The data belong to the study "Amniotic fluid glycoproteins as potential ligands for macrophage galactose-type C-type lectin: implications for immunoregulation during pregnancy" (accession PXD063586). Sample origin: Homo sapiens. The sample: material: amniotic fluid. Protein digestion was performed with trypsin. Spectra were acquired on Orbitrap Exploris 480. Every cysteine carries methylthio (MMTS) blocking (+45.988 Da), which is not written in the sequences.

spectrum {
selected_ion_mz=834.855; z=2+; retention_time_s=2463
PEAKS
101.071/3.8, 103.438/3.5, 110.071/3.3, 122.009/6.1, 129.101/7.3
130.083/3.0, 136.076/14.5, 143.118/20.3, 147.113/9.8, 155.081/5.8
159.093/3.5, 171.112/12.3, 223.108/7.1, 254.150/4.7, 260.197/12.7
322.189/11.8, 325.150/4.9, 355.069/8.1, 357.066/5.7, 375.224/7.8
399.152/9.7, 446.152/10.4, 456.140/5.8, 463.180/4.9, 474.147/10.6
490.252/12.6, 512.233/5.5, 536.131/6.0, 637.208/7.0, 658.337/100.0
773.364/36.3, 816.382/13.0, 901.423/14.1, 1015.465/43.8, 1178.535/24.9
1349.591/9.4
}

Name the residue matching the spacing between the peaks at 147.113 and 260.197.
Observed difference: 113.084. Matching residue: leucine or isoleucine (L/I). Residue mass: 113.084.

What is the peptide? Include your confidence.
GLCGNYNQDPADDLK
Conf.: 0.99

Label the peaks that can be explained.
147.11 y1+, 260.20 y2+, 375.22 y3+, 490.25 y4+, 658.34 y6+, 773.36 y7+, 901.42 y8+, 1015.47 y9+, 1178.54 y10+, 1349.59 y12+, 171.11 b2+, 129.10 y1-H2O+, 474.15 b5-NH3+, 637.21 b6-NH3+, 143.12 a2+, 399.15 int. DPAD, 512.23 int. PADDL, 101.07 imm Q, 136.08 imm Y

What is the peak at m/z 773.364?
m/z 773.364 is due to y7+, that is, the last 7 residues (DPADDLK), charge 1+.

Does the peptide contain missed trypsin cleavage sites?
No missed cleavages.

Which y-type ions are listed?
y1, y2, y3, y4, y6, y7, y8, y9, y10 and y12.

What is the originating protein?
IgGFc-binding protein (FCGBP, Q9Y6R7), residues 2209 to 2223.